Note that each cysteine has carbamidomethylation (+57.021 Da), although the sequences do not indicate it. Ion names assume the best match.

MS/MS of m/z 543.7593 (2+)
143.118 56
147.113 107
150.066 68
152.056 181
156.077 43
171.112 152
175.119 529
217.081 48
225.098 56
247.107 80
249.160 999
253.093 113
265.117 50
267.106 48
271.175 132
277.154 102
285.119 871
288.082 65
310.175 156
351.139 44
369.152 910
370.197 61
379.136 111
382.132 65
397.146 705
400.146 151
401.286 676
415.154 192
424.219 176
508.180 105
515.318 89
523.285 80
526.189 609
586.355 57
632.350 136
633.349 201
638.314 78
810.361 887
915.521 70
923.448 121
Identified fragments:
147.113	y1
310.175	y2
424.219	y3
523.285	y4
638.314	y5
810.361	y7
923.448	y8
277.154	b2
249.160	a2
288.082	internal GDD
Proposed peptide: YLGDDVNYK
Confidence in the match: very strong, 99%
Formula: C49H71N11O17
Calculated monoisotopic mass: 1085.5029 Da
Error: +1.0 ppm
Source protein: Endo/exonuclease/phosphatase domain-containing protein (CELE_T08B6.4, O44527)
Taxon: Caenorhabditis elegans
Order not shown by the fragments: G3-D4

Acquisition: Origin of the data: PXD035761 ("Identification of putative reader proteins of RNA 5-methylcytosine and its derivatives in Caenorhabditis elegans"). This one is from Caenorhabditis elegans. For digestion, trypsin was used. The mass spectrometer used for acquisition was Q Exactive. Fragment m/z values are singly charged equivalents where a charge could be assigned, and as recorded otherwise.